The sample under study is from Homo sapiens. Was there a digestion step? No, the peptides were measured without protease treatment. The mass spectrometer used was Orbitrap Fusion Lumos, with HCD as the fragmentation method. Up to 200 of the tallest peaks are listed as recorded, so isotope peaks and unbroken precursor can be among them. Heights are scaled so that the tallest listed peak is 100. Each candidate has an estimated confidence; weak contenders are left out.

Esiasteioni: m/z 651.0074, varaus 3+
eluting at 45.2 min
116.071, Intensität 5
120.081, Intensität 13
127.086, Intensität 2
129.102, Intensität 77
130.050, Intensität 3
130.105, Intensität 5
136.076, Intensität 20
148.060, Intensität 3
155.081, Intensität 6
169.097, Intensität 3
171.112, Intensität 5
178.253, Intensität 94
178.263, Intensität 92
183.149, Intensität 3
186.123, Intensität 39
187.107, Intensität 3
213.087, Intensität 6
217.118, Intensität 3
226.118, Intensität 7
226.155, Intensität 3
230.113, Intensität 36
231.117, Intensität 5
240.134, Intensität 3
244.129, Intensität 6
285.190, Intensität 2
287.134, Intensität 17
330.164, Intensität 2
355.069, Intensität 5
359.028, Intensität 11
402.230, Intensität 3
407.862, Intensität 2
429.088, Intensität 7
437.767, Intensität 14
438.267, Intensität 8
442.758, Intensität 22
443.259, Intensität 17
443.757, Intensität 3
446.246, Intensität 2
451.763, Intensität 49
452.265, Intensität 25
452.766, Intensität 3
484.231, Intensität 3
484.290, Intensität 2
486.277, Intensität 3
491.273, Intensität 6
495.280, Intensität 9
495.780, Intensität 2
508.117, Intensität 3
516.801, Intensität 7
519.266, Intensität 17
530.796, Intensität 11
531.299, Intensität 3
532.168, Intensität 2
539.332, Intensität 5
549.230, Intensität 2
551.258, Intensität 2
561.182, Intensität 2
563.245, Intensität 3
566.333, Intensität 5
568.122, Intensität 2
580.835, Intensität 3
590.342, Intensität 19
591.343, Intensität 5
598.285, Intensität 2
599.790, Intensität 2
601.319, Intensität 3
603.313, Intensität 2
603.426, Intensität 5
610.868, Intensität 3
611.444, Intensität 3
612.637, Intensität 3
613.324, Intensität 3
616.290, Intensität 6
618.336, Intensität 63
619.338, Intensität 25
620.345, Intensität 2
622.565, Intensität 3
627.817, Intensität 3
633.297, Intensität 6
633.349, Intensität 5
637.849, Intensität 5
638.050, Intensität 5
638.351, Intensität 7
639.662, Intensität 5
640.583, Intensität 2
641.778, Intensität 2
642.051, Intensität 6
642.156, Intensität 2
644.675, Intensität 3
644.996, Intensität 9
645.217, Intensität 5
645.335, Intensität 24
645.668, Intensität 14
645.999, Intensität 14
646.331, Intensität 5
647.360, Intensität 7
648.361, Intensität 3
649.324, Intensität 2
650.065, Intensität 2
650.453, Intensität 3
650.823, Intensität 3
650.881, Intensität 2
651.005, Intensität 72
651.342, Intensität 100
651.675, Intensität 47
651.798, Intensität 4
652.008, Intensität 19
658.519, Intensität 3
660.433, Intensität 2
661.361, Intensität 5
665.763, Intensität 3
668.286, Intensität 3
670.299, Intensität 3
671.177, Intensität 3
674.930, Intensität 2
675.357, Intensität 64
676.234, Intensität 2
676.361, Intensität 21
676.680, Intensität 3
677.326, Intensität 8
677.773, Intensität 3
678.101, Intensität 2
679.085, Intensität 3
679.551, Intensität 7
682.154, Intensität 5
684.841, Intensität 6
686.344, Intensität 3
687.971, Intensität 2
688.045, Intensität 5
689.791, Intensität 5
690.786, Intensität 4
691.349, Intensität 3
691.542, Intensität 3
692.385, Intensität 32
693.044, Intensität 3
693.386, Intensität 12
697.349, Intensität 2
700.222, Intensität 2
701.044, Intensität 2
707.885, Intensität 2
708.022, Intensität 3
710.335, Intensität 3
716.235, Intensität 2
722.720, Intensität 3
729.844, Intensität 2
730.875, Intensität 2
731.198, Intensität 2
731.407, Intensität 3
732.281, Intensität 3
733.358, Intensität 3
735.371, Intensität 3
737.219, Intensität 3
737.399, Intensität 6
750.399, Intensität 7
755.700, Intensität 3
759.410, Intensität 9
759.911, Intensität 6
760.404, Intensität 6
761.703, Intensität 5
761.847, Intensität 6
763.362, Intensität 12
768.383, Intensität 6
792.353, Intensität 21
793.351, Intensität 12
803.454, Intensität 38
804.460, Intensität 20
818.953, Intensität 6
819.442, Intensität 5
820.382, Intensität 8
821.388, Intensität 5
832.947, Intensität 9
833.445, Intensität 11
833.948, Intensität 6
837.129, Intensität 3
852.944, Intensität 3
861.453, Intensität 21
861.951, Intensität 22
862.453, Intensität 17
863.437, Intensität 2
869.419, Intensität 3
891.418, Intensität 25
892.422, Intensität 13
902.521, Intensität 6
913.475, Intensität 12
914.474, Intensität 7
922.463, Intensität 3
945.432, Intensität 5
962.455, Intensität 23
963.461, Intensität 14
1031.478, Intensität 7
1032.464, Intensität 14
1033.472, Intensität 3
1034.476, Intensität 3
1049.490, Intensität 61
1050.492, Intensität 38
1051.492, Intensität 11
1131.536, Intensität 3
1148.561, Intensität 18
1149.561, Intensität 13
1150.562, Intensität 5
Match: RAGSFVGKVSAVDKDFGPN
Posterior probability: 99%
Chemical formula: C86H135N25O27; Explained intensity: 63%; Cleavages seen: 13 of 18; Source protein: Protocadherin Fat 4 (FAT4, Q6V0I7); Position in protein: 1114-1132; Observed mass: 1950.000 Da; Order not shown by the fragments: R1-F5, P18-N19
Labelled peaks:
parent+++ isotope: 651.342
parent+++: 651.005
b7+: 675.357
b6+: 618.336
y10+: 1049.490
b9++: 451.763
parent+++ 2nd isotope: 651.675
int. GK: 186.123
b8+: 803.454
y10+ isotope: 1050.492
y2+: 230.113
b6+ isotope: 619.338
b9++ isotope: 452.265
y8+: 891.418
parent-NH3+++: 645.335
y9+: 962.455
b9-H2O++: 442.758
b17++ isotope: 861.951
y7+: 792.353
b17++: 861.453
b7+ isotope: 676.361
b8+ isotope: 804.460
parent+++ 3rd isotope: 652.008
a6+: 590.342
y11+: 1148.561
y3+: 287.134
b9-H2O++ isotope: 443.259
b17++ 2nd isotope: 862.453
b5+: 519.266
parent-NH3+++ isotope: 645.668
y9+ isotope: 963.461
parent-NH3+++ 2nd isotope: 645.999
y10-NH3+: 1032.464
y11+ isotope: 1149.561
y8+ isotope: 892.422
immonium F: 120.081
y7+ isotope: 793.351
b11++: 530.796
b16++ isotope: 833.445
y10+ 2nd isotope: 1051.492
parent-H2O+++: 644.996
b15++: 759.410
b16++: 832.947
b10++: 495.280
y6+: 677.326
a7+: 647.360
b13++ isotope: 638.351
b15-H2O++: 750.399
y10-H2O+: 1031.478
b15++ isotope: 759.911
y2-NH3+: 213.087
b16++ 2nd isotope: 833.948
b9+: 902.521
a5+: 491.273
int. GP: 155.081
int. DK: 244.129
y9-NH3+: 945.432
y11+ 2nd isotope: 1150.562
y2+ isotope: 231.117
parent-NH3+++ 3rd isotope: 646.331
b13++: 637.849
a6+ isotope: 591.343
int. AV: 171.112
int. VS: 187.107
b9-H2O++ 2nd isotope: 443.757
b9++ 2nd isotope: 452.766
b11++ isotope: 531.299
y11-NH3+: 1131.536
b8++: 402.230
a7+ isotope: 648.361
b17-NH3++: 852.944
int. VS-H2O: 169.097
b10-H2O++: 486.277
y10-NH3+ 2nd isotope: 1034.476
y10-NH3+ isotope: 1033.472
b10++ isotope: 495.780
int. GP-CO: 127.086
y6-H2O++: 330.164
b6+ 2nd isotope: 620.345
y5+: 549.230
int. VGK: 285.190